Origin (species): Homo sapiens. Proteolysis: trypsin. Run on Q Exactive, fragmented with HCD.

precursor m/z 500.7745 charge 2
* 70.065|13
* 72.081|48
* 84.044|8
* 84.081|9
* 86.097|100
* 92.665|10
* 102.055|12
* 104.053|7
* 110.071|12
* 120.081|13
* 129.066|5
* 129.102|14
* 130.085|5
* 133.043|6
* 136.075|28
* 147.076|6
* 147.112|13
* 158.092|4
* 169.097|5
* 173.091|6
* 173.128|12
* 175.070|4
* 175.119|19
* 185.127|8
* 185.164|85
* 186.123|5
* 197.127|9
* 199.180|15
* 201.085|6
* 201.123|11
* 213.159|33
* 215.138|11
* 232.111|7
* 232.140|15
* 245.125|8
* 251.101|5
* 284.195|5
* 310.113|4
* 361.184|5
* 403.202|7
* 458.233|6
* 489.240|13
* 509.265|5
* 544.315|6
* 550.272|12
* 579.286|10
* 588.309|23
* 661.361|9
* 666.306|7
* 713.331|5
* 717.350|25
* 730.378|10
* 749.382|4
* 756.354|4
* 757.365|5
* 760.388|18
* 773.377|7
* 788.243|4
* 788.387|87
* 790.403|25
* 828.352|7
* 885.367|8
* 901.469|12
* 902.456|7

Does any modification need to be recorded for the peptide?
No, none.

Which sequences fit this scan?
VLAEVQEGR
Posterior probability: 99%

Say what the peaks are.
mz,ion
86.097,L/I immonium
788.387,y7
185.164,a2
72.081,V immonium
213.159,b2
717.350,y6
588.309,y5
175.119,y1
232.140,y2
489.240,y4
102.055,E immonium
901.469,y8
84.044,E-H2O immonium
245.125,y4^2
185.127,internal LA
173.091,internal AE-CO
201.085,internal AE
361.184,y3
284.195,b3
158.092,y1-NH3

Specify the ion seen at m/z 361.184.
m/z 361.184 is identified as y3, representing the last 3 residues (EGR), charge 1+.

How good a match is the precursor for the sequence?
Error in ppm: -0.5 (calculated m/z 500.7747).

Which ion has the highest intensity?
The ion at m/z 86.097 is L/I immonium, corresponding to the immonium ion of leucine or isoleucine.